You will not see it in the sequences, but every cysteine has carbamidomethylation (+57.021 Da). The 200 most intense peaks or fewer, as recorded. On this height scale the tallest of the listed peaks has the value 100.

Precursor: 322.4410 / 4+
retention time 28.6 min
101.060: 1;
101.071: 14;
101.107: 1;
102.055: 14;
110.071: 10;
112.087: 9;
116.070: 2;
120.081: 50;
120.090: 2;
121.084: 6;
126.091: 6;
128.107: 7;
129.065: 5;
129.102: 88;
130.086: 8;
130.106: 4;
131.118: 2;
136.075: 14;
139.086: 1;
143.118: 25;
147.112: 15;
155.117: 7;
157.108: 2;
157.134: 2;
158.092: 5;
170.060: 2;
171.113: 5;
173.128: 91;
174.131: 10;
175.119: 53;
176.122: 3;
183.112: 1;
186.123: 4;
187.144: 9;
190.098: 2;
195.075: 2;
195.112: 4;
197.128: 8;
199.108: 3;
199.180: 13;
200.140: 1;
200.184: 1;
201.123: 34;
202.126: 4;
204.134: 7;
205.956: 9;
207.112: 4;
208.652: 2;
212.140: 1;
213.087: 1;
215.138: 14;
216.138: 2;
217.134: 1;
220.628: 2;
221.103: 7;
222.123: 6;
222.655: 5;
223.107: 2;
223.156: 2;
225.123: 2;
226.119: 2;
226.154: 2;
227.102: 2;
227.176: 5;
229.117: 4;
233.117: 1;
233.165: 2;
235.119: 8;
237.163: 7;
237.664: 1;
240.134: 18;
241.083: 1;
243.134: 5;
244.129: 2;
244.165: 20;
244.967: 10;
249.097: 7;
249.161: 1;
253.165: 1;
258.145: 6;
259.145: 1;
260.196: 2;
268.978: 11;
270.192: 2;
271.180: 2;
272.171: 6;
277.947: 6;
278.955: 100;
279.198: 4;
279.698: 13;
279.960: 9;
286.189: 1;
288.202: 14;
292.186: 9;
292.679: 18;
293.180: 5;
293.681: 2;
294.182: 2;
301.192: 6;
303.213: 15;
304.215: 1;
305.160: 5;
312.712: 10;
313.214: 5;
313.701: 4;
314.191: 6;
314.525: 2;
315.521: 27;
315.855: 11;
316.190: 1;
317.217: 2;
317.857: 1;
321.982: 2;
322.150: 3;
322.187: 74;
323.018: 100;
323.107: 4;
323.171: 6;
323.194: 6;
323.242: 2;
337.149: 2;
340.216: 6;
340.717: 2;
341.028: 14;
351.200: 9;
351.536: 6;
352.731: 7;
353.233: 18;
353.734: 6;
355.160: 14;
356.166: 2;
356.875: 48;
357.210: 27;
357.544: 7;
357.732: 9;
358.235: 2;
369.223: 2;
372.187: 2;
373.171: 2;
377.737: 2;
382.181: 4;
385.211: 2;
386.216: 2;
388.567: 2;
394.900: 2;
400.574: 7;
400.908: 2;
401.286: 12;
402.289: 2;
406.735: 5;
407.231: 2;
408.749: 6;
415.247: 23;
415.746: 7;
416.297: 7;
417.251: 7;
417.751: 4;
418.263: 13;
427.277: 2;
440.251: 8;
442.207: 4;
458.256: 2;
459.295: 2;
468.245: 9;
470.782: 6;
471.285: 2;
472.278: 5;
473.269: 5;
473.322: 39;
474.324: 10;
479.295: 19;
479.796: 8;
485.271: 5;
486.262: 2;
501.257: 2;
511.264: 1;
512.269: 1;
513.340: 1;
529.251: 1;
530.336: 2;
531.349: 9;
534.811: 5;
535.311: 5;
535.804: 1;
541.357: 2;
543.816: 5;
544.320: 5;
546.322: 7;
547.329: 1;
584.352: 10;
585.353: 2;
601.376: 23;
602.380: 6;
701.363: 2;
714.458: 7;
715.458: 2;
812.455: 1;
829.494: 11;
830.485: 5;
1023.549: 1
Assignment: SLEKDIQGLKR
Estimated probability: 0.99
Modifications: none
Formula: C55H99N17O18
Theoretical neutral mass: 1285.7354 Da
Error: -0.4 ppm
Intensity explained: 34%
Taxon: Homo sapiens
Neutral mass: 1285.735 Da
Order taken from the database: none
Matched peaks:
- a2+, 173.128
- y1+, 175.119
- y4+, 473.322
- b2+, 201.123
- int(KDI), 357.210
- y5+, 601.376
- y7++, 415.247
- y8++, 479.295
- y5-NH3++, 292.679
- y2+, 303.213
- imm. E, 102.055
- int(EKD-H2O), 355.160
- imm. Q, 101.071
- y7+, 829.494
- a2+ M+1, 174.131
- y4+ M+1, 474.324
- y5-NH3+, 584.352
- imm. R-NH3, 112.087
- y6++, 357.732
- y8++ M+1, 479.796
- b4-H2O+, 440.251
- y3+, 416.297
- y10+++, 400.574
- y4++, 237.163
- y7++ M+1, 415.746
- y6+, 714.458
- y5+ M+1, 602.380
- y8-NH3++, 470.782
- y5++, 301.192
- y1-NH3+, 158.092
- int(KDIQ), 485.271
- y9-H2O++, 534.811
- y9++, 543.816
- y5-NH3++ M+1, 293.180
- y9++ M+1, 544.320
- y7-NH3++, 406.735
- y9-H2O++ M+1, 535.311
- b2+ M+1, 202.126
- y1+ M+1, 176.122
- int(EKD), 373.171
- y8-NH3++ M+1, 471.285
- b4-H2O++, 220.628
- y5-NH3+ M+1, 585.353
- y1-H2O+, 157.108
- y6++ M+1, 358.235
- y5-NH3++ M+2, 293.681
- b4+, 458.256
- y10+++ M+1, 400.908
- y3++, 208.652
- y6+ M+1, 715.458
- int(EKD-H2O) M+1, 356.166
- y7-NH3+, 812.455
- y3-NH3++, 200.140
- y2-NH3+, 286.189
- b2-H2O+, 183.112
- imm. K, 101.107
- y2+ M+1, 304.215
- y4++ M+1, 237.664

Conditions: This sample is of Homo sapiens origin. Recorded for this sample: material: ejaculated spermatozoa. Protein digestion was performed with trypsin. Fragmentation type: HCD.